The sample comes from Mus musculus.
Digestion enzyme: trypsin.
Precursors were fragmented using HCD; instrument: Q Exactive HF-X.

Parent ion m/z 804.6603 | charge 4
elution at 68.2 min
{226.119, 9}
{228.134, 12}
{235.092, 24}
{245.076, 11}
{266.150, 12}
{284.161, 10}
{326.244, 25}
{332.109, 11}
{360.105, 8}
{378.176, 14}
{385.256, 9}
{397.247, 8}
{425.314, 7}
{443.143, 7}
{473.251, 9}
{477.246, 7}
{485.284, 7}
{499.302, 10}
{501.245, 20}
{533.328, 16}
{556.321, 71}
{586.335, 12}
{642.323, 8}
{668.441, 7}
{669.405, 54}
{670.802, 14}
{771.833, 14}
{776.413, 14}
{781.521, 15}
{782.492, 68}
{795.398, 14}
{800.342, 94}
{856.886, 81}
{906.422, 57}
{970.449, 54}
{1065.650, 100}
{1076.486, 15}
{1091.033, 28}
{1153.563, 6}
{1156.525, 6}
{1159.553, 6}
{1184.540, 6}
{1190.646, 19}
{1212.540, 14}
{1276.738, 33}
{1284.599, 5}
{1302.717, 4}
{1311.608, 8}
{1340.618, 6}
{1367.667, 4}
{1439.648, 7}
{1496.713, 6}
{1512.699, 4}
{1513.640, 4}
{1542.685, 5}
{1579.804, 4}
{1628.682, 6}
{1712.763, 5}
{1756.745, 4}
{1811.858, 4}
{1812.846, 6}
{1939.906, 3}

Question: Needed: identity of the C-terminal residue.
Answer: Arginine (R)

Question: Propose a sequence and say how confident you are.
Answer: SLYHPQSDHFQSDGIVQPNPSVLIGNPIR
Confidence: 0.99

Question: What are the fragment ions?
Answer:
m/z 226.119: PQ internal
m/z 228.134: VQ internal
m/z 266.150: PSV-H2O internal
m/z 284.161: PSV internal
m/z 326.244: VLI internal
m/z 385.256: y3
m/z 397.247: PSVL internal
m/z 473.251: a4
m/z 499.302: y4
m/z 501.245: b4
m/z 533.328: y10++
m/z 556.321: y5
m/z 669.405: y6
m/z 670.802: b11++
m/z 771.833: b13++
m/z 782.492: y7
m/z 800.342: b14++
m/z 856.886: b15++
m/z 906.422: b16++
m/z 970.449: b17++
m/z 1065.650: y10
m/z 1212.540: b10
m/z 1276.738: y12
m/z 1340.618: b11
m/z 1542.685: b13
m/z 1712.763: b15
m/z 1811.858: b16
m/z 1812.846: b16 iso1
m/z 1939.906: b17

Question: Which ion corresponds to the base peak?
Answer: The ion y10 accounts for m/z 1065.650: the last 10 residues (PSVLIGNPIR), charge 1+.